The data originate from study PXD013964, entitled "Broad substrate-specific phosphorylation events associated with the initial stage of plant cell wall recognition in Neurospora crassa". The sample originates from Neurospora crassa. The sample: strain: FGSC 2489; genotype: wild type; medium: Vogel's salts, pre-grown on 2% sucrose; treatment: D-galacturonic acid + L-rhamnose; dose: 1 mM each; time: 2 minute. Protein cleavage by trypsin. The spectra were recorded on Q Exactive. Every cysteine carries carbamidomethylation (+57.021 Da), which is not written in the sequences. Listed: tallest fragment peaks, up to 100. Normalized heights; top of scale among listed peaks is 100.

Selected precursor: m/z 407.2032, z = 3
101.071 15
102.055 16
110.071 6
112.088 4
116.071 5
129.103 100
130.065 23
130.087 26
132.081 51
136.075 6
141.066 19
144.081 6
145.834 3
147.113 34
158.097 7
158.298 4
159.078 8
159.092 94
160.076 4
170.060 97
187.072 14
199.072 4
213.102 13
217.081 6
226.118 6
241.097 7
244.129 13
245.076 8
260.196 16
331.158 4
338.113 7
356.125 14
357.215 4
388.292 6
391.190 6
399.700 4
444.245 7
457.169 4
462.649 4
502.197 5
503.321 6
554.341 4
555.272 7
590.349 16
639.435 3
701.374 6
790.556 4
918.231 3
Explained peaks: 147.113 (y1 +K), 260.196 (y2 +I), 388.292 (y3 +K), 503.321 (y4 +D), 590.349 (y5 +S), 502.197 (b4), 129.103 (y1-H2O), 130.087 (y1-NH3), 701.374 (y6-NH3), 357.215 (internal DKI), 444.245 (internal SDKI), 101.071 (imm(Q)), 102.055 (imm(E)), 159.092 (imm(W))
Call: WADEQSDKIK
Confidence: 99%
Alternative assignments: none
Chemical formula: C53H82N14O19 | Precursor mass error: -0.2 ppm | Matched intensity: 48% | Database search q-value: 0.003 | From protein: ATP synthase subunit 4, mitochondrial (atp-3, Q7SE71) | Protein positions: 113-122 | Order taken from the database: W1-E4